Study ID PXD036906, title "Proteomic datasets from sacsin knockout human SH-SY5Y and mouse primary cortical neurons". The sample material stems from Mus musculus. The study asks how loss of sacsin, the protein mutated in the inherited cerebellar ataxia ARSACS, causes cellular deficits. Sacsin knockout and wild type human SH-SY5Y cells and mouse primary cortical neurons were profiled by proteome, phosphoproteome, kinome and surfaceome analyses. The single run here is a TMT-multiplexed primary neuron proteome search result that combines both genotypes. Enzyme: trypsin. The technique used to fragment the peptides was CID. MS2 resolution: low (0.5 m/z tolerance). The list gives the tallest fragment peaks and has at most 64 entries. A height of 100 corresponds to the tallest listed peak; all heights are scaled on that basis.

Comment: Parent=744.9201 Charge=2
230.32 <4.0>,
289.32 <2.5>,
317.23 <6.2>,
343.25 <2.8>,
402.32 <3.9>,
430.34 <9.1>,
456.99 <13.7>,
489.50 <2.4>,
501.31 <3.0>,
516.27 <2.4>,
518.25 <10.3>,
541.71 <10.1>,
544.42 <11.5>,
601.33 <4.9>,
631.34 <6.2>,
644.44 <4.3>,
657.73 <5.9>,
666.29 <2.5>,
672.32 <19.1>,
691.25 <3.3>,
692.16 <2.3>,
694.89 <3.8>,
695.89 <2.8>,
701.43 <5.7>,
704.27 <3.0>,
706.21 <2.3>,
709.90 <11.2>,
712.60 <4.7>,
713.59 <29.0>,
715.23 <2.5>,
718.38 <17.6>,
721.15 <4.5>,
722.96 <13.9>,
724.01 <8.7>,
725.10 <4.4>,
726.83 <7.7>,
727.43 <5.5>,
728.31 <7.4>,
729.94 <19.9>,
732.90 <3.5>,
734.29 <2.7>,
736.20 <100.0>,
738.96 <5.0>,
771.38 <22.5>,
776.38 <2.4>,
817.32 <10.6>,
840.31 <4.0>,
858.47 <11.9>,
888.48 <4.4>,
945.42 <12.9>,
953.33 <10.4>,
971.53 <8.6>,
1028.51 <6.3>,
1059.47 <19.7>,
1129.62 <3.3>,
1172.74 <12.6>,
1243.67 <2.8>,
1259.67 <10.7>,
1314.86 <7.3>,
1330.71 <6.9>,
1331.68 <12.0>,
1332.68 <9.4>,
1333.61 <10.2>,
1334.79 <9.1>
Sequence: [TMT6plex]-SLNGAVSLGTNAR
Chance of being right: 0.99
Alternatives: none in contention
Matched intensity: 56%
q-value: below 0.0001
Source protein: Activity-dependent neuroprotector homeobox protein (Adnp, Q9Z103)
Location: 204-216
Species: Mus musculus
Observed mass: 1487.826 Da
Order not fixed by the main ion series: none
Labelled peaks: a1 289.32, b1 317.23, y3-NH3 343.25, a2 402.32, b2 430.34, y5-NH3 501.31, a3 516.27, y5 518.25, b3 544.42, b4 601.33, y6 631.34, a5 644.44, b5 672.32, y7-NH3 701.43, y7 718.38, precursor-H2O++ 736.20, b6 771.38, y8 817.32, b7 858.47, y9 888.48, y10 945.42, b8 971.53, b9 1028.51, y11 1059.47, b10 1129.62, y12 1172.74, b11 1243.67, b12 1314.86